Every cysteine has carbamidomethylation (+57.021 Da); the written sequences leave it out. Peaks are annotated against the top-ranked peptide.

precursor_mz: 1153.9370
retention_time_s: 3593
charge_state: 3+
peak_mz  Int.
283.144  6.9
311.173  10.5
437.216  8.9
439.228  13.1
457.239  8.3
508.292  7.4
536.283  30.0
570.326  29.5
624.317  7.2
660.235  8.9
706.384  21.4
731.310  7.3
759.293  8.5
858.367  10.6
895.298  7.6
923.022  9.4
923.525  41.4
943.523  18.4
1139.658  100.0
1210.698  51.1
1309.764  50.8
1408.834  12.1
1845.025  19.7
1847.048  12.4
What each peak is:
943.523 y9
1139.658 y11 +PV
1210.698 y12 +A
1309.764 y13 +V
1408.834 y14 +V
1845.025 y19
923.022 y19 2+
457.239 b4
570.326 b5 +I
311.173 b3-H2O
439.228 b4-H2O
437.216 int PGPGQ
536.283 int PGPGQV
660.235 int PDSDNM
ID: NLTQIPDSDNMVVTSPGPGQVVAPVSGNNLGILR (tentative)
Precursor neutral mass: 3458.789 Da

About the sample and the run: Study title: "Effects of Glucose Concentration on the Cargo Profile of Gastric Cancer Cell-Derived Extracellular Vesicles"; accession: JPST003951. Derived from Mus musculus. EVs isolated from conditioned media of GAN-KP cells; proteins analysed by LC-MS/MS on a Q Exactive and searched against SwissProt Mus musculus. Sample conditions: strain: GAN-KP gastric cancer cells; material: extracellular vesicles from conditioned medium. Protease: trypsin. Instrument of acquisition: Q Exactive.